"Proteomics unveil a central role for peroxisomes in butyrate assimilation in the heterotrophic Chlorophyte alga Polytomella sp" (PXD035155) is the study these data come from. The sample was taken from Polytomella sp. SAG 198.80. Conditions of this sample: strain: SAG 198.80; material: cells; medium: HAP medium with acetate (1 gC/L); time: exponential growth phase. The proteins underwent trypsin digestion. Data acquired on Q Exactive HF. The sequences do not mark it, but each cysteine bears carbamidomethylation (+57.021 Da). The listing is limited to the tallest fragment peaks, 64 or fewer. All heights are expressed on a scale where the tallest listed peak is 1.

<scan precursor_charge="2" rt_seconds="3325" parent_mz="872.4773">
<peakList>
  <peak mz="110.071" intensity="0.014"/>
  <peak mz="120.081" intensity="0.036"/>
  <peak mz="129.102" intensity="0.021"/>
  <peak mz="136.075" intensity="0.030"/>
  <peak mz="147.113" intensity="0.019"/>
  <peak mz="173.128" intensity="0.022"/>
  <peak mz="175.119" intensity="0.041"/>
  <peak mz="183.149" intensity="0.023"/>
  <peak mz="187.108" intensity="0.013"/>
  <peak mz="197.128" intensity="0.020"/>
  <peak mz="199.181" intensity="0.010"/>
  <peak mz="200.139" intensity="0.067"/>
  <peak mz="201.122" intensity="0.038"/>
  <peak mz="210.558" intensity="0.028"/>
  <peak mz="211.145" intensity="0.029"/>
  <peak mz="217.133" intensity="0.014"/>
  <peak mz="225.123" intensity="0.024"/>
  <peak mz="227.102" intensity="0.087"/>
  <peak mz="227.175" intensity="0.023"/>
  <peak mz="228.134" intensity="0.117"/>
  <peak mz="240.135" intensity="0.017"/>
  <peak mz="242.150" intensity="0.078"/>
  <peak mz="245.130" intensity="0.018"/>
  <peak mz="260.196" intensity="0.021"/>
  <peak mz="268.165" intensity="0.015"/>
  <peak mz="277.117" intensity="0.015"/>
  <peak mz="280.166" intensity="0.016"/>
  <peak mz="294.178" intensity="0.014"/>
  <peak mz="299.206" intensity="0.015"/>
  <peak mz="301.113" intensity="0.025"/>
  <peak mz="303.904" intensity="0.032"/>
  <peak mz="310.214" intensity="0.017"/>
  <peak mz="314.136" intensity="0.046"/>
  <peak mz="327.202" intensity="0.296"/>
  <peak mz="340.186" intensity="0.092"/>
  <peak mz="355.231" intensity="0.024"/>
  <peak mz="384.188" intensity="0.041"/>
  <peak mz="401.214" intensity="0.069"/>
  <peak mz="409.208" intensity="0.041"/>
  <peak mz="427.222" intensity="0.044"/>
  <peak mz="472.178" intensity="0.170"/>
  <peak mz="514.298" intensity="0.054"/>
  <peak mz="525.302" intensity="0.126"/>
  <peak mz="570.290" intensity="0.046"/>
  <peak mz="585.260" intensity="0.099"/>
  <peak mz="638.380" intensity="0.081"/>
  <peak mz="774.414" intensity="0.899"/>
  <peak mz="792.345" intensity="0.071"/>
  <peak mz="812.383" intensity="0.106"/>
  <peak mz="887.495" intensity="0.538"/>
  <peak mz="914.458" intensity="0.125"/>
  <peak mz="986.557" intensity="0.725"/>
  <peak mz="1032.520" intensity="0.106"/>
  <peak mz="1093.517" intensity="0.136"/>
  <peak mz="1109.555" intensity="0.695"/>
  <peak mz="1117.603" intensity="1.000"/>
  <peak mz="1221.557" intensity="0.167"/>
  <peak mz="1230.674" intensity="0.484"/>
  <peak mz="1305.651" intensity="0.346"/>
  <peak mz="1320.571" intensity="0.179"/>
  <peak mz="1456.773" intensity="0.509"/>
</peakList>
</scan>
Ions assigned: 175.119 y1 +R, 401.214 y3 +PE, 514.298 y4 +L, 774.414 y6 +PY, 887.495 y7 +L, 986.557 y8 +V, 1117.603 y9 +M, 1230.674 y10 +L, 1456.773 y12 +PE, 201.122 b2 +SL, 384.188 y3-NH3, 173.128 a2, 183.149 internal-LP-CO, 211.145 internal-LP, 227.102 internal-PE, 245.130 internal-LM, 314.136 internal-SPE, 340.186 internal-PEL, 570.290 internal-PELMV, 136.075 imm. Y
Possible peptides: {"SLSPELMVLPYLPER": "high"}
Elemental formula: C80H130N18O23S; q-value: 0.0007; Precursor neutral mass: 1742.940 Da; Residues the ladder does not order: S1-L2, P4-E5, P10-Y11, P13-E14